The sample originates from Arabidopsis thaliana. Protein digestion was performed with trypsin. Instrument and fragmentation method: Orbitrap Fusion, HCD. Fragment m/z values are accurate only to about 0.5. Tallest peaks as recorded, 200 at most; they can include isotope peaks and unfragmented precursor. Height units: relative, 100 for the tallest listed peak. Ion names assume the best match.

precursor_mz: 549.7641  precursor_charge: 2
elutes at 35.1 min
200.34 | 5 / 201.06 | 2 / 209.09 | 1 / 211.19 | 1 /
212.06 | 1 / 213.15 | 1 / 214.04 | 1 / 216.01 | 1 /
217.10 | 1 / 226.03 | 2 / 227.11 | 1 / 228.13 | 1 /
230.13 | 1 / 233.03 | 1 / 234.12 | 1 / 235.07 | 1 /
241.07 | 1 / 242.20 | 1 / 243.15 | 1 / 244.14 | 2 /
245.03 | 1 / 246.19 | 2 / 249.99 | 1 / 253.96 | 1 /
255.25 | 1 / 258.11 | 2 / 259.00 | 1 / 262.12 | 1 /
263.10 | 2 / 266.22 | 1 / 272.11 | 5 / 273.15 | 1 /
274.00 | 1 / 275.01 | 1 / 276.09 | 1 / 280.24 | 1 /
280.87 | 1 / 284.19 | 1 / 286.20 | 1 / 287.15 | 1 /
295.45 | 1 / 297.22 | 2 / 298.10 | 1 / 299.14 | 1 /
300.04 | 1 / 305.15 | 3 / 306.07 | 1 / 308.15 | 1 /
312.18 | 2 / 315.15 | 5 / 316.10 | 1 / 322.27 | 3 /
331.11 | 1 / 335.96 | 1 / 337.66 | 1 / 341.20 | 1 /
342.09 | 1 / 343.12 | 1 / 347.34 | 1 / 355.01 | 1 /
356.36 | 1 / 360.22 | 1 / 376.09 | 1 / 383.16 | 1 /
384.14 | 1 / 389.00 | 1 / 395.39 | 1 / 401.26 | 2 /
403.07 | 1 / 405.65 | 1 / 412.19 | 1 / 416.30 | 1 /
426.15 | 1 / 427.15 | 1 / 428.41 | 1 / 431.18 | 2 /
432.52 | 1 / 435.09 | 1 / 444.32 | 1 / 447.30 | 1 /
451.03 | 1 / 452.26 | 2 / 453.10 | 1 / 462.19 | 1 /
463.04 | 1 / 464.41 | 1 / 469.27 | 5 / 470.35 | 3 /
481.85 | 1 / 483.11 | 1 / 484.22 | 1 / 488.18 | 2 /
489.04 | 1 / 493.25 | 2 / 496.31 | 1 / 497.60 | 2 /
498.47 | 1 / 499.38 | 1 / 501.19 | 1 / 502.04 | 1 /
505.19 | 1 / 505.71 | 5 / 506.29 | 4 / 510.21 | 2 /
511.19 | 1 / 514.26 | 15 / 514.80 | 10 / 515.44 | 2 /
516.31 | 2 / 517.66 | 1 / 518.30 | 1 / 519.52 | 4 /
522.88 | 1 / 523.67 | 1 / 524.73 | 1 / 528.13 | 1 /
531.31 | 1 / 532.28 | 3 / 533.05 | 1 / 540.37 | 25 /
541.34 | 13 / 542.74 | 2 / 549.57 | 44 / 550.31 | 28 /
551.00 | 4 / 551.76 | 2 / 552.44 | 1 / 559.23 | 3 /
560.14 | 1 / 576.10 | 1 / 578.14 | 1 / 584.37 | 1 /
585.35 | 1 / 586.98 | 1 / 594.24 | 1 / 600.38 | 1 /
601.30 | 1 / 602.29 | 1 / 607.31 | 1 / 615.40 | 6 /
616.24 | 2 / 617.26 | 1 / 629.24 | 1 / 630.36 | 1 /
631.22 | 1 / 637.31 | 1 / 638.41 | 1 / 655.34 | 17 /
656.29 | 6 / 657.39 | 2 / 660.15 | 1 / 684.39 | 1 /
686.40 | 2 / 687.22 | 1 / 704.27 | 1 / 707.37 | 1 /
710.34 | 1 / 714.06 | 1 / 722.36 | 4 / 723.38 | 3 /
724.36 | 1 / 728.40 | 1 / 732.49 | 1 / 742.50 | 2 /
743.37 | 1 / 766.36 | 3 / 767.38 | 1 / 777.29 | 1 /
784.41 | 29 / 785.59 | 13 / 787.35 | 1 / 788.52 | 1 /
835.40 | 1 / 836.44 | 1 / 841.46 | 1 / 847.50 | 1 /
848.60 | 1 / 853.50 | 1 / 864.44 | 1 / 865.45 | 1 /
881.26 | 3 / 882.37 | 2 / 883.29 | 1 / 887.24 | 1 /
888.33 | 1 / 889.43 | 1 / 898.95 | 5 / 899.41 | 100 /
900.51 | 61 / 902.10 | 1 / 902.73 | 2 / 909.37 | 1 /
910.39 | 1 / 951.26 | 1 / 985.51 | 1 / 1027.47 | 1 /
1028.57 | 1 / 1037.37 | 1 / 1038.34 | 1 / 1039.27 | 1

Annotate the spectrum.
297.22 b3-H2O, 305.15 y2-NH3, 315.15 b3, 322.27 y2, 452.26 y3-NH3, 453.10 y3-NH3 M+1, 469.27 y3, 514.26 y8++, 540.37 y4, 559.23 b5, 560.14 b5 M+1, 655.34 y5, 656.29 y5 M+1, 766.36 y6-H2O, 767.38 y6-H2O M+1, 784.41 y6, 785.59 y6 M+1, 899.41 y7, 900.51 y7 M+1

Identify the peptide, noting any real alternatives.
AKDEDAFFR [confident]

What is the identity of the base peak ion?
That peak, m/z 899.41, is y7: the last 7 residues (DEDAFFR), charge 1+.

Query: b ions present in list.
b3 and b5.

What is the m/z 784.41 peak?
Identity of m/z 784.41: y6 - the last 6 residues (EDAFFR), charge 1+.